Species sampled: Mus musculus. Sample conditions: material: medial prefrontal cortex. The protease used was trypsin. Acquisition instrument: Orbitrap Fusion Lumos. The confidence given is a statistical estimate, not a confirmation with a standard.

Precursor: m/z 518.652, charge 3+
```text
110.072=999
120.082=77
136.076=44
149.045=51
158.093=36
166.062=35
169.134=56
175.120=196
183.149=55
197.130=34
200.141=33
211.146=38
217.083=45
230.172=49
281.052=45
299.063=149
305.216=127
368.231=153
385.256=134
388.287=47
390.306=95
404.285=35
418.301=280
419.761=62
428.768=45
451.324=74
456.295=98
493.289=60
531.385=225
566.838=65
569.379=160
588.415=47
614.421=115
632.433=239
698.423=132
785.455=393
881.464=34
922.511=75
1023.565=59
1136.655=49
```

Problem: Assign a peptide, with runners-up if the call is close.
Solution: (tmtpro)-ILTHSELAPLR
Confidence in the match: 0.99

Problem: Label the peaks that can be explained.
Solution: imm H (110.072), y7 (785.455), b1 (418.301), b3 (632.433), b2 (531.385), y1 (175.120), y5 (569.379), y3-NH3 (368.231), y3 (385.256), y6 (698.423), tag ion (305.216), b3-H2O (614.421), y4 (456.295), a1 (390.306), y8 (922.511), b5-H2O++ (419.761), b6++ (493.289), y9 (1023.565), internal PL-CO (183.149), y10 (1136.655), b5++ (428.768), internal SE (217.083), internal PL (211.146), y1-NH3 (158.093)